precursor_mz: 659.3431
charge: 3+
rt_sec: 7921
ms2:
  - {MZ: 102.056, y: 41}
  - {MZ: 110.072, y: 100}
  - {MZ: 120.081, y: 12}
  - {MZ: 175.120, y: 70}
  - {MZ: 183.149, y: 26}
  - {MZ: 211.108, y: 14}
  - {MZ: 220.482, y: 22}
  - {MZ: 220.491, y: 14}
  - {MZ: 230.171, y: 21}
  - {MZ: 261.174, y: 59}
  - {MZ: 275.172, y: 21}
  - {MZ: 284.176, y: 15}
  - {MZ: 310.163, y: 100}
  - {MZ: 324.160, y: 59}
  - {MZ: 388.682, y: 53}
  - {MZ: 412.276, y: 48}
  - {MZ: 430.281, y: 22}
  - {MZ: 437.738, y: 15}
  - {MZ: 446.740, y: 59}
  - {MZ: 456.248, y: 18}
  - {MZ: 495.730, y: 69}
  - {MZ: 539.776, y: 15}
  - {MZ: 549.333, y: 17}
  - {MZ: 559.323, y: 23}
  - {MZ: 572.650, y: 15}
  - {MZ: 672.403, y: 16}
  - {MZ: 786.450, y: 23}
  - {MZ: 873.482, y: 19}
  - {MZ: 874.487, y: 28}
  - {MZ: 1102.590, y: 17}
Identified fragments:
110.072: Imm-H
175.120: y1
495.730: b6++
446.740: b6-H3PO4++
324.160: b3++
388.682: b4++
412.276: b2-H3PO4
102.056: Imm-E
786.450: y7
559.323: y5
430.281: y4
275.172: b3-H3PO4++
230.171: intact tag
873.482: y8
549.333: b3-H3PO4
672.403: y6
Hits: {"[TMT6plex]-S[Phospho]IHEVDISNLEAALR": 0.99}
Modifications: a TMT 6/10/11-plex tag on the N-terminus and phosphorylation on S1 | Chemical formula: C79[13C]4H140N22[15N]O30P | Precursor mass error: +4.9 ppm | Matched intensity: 64% | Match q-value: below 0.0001 | Protein's organism: Mus musculus | Neutral mass: 1975.007 Da

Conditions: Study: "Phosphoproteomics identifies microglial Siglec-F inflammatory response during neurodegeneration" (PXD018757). Taxon: Mus musculus. Recorded for this sample: method: TMT labelled, phosphopeptide enrichment, LC-MS/MS. The peptides result from digestion with trypsin. Which fragmentation method? HCD.